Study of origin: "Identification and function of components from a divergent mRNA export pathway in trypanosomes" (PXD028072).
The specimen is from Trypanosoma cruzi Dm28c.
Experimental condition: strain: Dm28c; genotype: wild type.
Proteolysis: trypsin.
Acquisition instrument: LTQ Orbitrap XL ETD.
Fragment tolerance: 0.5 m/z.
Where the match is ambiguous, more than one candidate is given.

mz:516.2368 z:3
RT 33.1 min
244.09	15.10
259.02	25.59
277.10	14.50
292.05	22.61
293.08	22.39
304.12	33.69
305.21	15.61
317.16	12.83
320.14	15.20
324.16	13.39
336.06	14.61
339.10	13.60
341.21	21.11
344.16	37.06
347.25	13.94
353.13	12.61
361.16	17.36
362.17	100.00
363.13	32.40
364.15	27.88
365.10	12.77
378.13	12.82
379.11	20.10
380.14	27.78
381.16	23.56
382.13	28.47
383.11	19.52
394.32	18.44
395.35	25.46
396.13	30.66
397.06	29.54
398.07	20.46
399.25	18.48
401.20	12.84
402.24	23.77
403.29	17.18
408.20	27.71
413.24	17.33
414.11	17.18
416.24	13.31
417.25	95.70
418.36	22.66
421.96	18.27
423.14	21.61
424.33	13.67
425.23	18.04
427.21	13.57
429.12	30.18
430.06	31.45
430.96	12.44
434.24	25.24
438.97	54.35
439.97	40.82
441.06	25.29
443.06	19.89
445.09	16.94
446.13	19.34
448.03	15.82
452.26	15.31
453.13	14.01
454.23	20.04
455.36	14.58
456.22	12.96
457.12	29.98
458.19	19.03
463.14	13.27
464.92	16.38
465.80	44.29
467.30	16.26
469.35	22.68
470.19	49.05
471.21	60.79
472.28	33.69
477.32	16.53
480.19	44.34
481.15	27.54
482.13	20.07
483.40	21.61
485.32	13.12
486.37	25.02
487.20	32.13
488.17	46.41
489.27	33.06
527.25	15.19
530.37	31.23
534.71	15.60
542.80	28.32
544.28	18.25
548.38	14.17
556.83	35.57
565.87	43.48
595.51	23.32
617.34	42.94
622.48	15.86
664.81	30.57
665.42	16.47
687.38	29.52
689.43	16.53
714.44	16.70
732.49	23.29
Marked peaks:
  417.25 y3
  465.80 b7++
  565.87 b9++
  617.34 y5
  344.16 b5++
  304.12 y2
  530.37 y4
  408.20 b6++
  732.49 y6
  418.36 y3 13C
  622.48 b10++
  527.25 b4
Putative peptide: HPEYC[Carbamidomethyl]QDSLLER - very high
Formula: C65H99N19O23S | Intensity explained: 18% | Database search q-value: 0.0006 | Neutral mass: 1545.689 Da | Residues whose order the peaks leave open: H1-Y4, E11-R12